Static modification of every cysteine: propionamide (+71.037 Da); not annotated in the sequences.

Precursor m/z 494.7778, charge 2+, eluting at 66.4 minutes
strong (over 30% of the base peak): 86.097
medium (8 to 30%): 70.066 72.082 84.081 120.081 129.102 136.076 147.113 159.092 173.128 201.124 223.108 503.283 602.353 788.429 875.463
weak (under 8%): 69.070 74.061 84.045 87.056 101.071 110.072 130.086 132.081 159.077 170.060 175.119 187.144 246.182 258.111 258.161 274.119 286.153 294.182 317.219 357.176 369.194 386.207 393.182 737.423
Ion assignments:
y1	147.113
y2	246.182
y3	317.219
y5	503.283
y6	602.353
y7	788.429
y8	875.463
b2	201.124
y1-H2O	129.102
y1-NH3	130.086
y7-NH3^2+	386.207
b3-H2O	369.194
a2	173.128
internal GEA	258.111
internal WV-CO	258.161
internal SW	274.119
internal WV	286.153
internal VGEA	357.176
V immonium	72.082
E-H2O immonium	84.045
K-NH3 immonium	84.081
L/I immonium	86.097
W immonium	159.092
Peptide candidates:
  ISWVGEAVK [firm, 99%]
Modifications: none | Chemical formula: C46H73N11O13 | Calculated mass: 987.5389 Da | Species: Homo sapiens | Measured neutral mass: 987.541 Da | Residues whose order the peaks leave open: G5-E6

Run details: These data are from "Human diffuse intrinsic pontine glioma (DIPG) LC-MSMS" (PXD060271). The sample was sourced from Homo sapiens. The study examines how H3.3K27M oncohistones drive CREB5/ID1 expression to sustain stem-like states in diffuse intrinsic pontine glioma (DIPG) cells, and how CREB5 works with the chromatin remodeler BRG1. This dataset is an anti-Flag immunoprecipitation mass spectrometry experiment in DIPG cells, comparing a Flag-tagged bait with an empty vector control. The proteins were cleaved with trypsin. Which instrument and fragmentation? Q Exactive HF and HCD.